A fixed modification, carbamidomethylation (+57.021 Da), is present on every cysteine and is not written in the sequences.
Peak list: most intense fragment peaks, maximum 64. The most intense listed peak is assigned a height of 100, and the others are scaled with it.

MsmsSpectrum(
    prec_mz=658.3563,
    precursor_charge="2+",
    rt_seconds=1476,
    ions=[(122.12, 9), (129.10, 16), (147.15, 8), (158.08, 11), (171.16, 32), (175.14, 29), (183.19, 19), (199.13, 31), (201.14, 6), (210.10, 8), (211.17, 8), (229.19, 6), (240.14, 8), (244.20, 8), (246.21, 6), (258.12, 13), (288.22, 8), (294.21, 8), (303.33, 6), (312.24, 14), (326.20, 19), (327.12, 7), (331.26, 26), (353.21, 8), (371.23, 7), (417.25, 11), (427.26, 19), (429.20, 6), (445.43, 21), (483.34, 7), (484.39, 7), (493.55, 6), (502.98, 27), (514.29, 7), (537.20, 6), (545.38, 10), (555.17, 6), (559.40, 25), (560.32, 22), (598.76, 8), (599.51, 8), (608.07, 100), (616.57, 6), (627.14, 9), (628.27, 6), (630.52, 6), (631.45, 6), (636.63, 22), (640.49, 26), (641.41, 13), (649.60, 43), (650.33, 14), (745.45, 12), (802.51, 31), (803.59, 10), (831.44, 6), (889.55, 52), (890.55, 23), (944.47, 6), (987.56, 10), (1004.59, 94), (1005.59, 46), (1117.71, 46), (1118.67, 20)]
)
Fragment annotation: 158.08: y1-17, 171.16: a2, 175.14: y1, 199.13: b2, 294.21: b3-18, 303.33: y2, 312.24: b3, 417.25: y3, 427.26: b4, 445.43: y8^2, 502.98: y9^2, 514.29: b5, 545.38: y4, 559.40: y10^2, 608.07: y11^2, 640.49: y5-18, 649.60: prec-18^2, 745.45: y6, 802.51: y7, 803.59: y7 13C, 889.55: y8, 890.55: y8 13C, 987.56: y9-17, 1004.59: y9, 1005.59: y9 13C, 1117.71: y10, 1118.67: y10 13C
Peptide call: TPIDSGSLQNKR, probability 99%
Modifications: none | Chemical formula: C54H94N18O20 | Error: +6.7 ppm | Explained intensity: 68% | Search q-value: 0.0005 | Protein's organism: Trypanosoma brucei | Residues the ladder does not order: S7-L8

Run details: Species of origin: Trypanosoma brucei. Proteolytic enzyme: trypsin. Run on Orbitrap Fusion Lumos, fragmented with HCD. Fragments were measured at unit resolution, so match them within 0.5 m/z.